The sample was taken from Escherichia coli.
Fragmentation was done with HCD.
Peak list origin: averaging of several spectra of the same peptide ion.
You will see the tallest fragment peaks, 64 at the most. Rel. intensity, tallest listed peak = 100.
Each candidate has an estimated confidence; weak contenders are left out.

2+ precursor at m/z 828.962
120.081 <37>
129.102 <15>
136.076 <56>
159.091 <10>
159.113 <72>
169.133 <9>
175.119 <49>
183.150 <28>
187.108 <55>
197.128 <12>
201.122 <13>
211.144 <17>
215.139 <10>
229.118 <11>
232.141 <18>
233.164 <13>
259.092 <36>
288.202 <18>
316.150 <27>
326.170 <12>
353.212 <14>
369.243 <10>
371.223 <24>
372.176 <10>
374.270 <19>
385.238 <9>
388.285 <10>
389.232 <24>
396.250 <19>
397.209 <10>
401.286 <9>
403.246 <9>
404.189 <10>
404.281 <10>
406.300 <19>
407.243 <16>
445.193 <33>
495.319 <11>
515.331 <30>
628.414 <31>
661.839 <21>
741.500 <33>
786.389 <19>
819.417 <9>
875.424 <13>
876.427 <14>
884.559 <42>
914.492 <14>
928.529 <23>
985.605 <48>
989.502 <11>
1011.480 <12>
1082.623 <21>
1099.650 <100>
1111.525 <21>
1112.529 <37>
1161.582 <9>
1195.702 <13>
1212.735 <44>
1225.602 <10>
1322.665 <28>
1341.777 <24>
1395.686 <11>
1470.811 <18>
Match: SVEELNTE(me)LLNLLR
Chance of being right: 99%
Modified residues: methylation on E8
Formula: C72H125N19O25
Explained intensity: 51%
Bonds covered: 12 of 13
From protein: Large ribosomal subunit protein uL29 (rpmC, P0A7M6)
Position in protein: 10-23
Ion assignments:
120.081 <37> n/a
129.102 <15> n/a
136.076 <56> n/a
159.091 <10> n/a
159.113 <72> a2
169.133 <9> n/a
175.119 <49> y1
183.150 <28> n/a
187.108 <55> b2
197.128 <12> n/a
201.122 <13> internal VE-CO
211.144 <17> n/a
215.139 <10> n/a
229.118 <11> internal VE
232.141 <18> n/a
233.164 <13> n/a
259.092 <36> internal EE
288.202 <18> y2
316.150 <27> b3
326.170 <12> n/a
353.212 <14> n/a
369.243 <10> n/a
371.223 <24> n/a
372.176 <10> internal EEL
374.270 <19> n/a
385.238 <9> n/a
388.285 <10> n/a
389.232 <24> n/a
396.250 <19> n/a
397.209 <10> n/a
401.286 <9> y3
403.246 <9> n/a
404.189 <10> n/a
404.281 <10> n/a
406.300 <19> n/a
407.243 <16> n/a
445.193 <33> b4
495.319 <11> n/a
515.331 <30> y4
628.414 <31> y5
661.839 <21> n/a
741.500 <33> y6
786.389 <19> n/a
819.417 <9> n/a
875.424 <13> n/a
876.427 <14> n/a
884.559 <42> y7
914.492 <14> n/a
928.529 <23> n/a
985.605 <48> y8
989.502 <11> n/a
1011.480 <12> n/a
1082.623 <21> y9-NH3
1099.650 <100> y9
1111.525 <21> n/a
1112.529 <37> n/a
1161.582 <9> n/a
1195.702 <13> y10-NH3
1212.735 <44> y10
1225.602 <10> n/a
1322.665 <28> n/a
1341.777 <24> y11
1395.686 <11> n/a
1470.811 <18> y12